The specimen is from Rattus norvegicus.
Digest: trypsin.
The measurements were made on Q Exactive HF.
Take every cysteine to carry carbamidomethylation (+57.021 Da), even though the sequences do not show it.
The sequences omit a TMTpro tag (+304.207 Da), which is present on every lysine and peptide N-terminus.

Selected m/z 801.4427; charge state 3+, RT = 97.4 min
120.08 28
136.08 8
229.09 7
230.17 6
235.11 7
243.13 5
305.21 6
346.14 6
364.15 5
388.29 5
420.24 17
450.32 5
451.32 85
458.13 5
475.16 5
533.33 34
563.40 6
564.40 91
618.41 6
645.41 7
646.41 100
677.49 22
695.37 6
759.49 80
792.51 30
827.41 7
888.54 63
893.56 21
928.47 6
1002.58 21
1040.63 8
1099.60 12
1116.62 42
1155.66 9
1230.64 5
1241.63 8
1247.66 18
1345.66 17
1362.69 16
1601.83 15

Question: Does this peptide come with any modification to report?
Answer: The answer is no.

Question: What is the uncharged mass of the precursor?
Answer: The value is 2401.306 Da, the product of (m/z − 1.00728) and 3.

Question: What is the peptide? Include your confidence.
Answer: {"DIILENNMDFTDIIK": "99%"}

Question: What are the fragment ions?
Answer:
120.08: imm. F
229.09: int(NN)
243.13: int(LE)
305.21: whole tag
346.14: int(DFT-H2O)
364.15: int(DFT)
420.24: b1
451.32: y1
475.16: int(NNMD)
533.33: b2
564.40: y2
618.41: a3
646.41: b3
677.49: y3
759.49: b4
792.51: y4
888.54: b5
893.56: y5
1002.58: b6
1040.63: y6
1099.60: b7-NH3
1116.62: b7
1155.66: y7
1230.64: b8-NH3
1247.66: b8
1345.66: b9-NH3
1362.69: b9